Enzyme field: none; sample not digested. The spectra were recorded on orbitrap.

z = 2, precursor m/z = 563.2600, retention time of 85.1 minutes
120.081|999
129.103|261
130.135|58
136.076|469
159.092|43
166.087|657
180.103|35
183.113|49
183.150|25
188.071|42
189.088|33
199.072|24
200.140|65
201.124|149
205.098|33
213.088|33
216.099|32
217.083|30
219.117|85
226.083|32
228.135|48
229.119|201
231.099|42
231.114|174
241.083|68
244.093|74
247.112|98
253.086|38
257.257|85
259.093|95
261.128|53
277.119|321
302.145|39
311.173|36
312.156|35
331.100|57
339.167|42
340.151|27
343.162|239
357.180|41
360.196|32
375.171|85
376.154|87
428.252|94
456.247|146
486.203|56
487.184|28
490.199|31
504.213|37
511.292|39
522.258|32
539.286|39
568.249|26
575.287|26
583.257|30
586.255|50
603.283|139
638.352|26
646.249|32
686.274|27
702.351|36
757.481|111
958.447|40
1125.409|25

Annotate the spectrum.
120.081 imm(F); 166.087 y1; 277.119 y2-H2O; 343.162 b3; 229.119 b2; 201.124 a2; 456.247 b4; 603.283 b5; 247.112 internal M(+15.99)V; 259.093 internal EE; 428.252 a4; 376.154 internal M(+15.99)VE; 375.171 internal NIM(+15.99); 219.117 internal M(+15.99)V-CO; 244.093 internal EN; 241.083 internal EE-H2O; 200.140 internal NI-CO; 261.128 internal IM(+15.99); 586.255 b5-NH3; 228.135 internal NI; 231.099 internal EE-CO; 339.167 internal ENI-H2O; 357.180 internal ENI; 539.286 b5-CH4SO; 504.213 internal ENIM(+15.99); 702.351 b6; 226.083 internal EN-H2O; 360.196 internal IM(+15.99)V; 216.099 internal EN-CO; 575.287 a5; 638.352 b6-CH4SO

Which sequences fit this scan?
VENIM(+15.99)VEEF
Probability correct: 99%